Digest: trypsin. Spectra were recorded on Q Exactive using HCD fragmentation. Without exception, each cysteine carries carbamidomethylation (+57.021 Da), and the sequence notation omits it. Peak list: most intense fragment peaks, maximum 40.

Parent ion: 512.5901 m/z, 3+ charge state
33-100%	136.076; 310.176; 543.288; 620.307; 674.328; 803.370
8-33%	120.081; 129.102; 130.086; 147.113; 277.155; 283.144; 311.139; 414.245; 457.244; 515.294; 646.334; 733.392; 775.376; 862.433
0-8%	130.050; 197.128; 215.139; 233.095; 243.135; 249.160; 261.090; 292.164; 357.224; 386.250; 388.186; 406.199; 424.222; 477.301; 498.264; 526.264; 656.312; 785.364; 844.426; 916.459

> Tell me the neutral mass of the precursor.
(m/z − 1.00728) × 3 = 1534.748 Da.

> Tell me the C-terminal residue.
It is lysine (K).

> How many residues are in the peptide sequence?
Residues: 12.

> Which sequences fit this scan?
RLSGEMEIYFYK
Posterior probability: 99%
Other contenders: -

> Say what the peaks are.
147.113 [y1+]; 310.176 [y2+]; 457.244 [y3+]; 620.307 [y4+]; 733.392 [y5+]; 862.433 [y6+]; 357.224 [b3+]; 414.245 [b4+]; 543.288 [b5+]; 674.328 [b6+]; 803.370 [b7+]; 916.459 [b8+]; 129.102 [y1-H2O+]; 130.086 [y1-NH3+]; 292.164 [y2-H2O+]; 844.426 [y6-H2O+]; 526.264 [b5-NH3+]; 656.312 [b6-H2O+]; 785.364 [b7-H2O+]; 386.250 [a4+]; 515.294 [a5+]; 646.334 [a6+]; 775.376 [a7+]; 215.139 [internal EI-CO]; 233.095 [internal EM-CO]; 243.135 [internal EI]; 249.160 [internal IY-CO]; 261.090 [internal EM]; 277.155 [internal IY]; 283.144 [internal YF-CO]; 311.139 [internal YF]; 388.186 [internal EIY-H2O]; 406.199 [internal EIY]; 424.222 [internal IYF]; 120.081 [imm(F)]; 136.076 [imm(Y)]

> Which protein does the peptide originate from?
Kunitz trypsin inhibitor 6 (KTI6, Q0WNE5, Arabidopsis thaliana), residues 185 to 196; it is shared, with other genes numbering 1.

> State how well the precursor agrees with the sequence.
A theoretical m/z of 512.5903 puts the error at -0.3 ppm.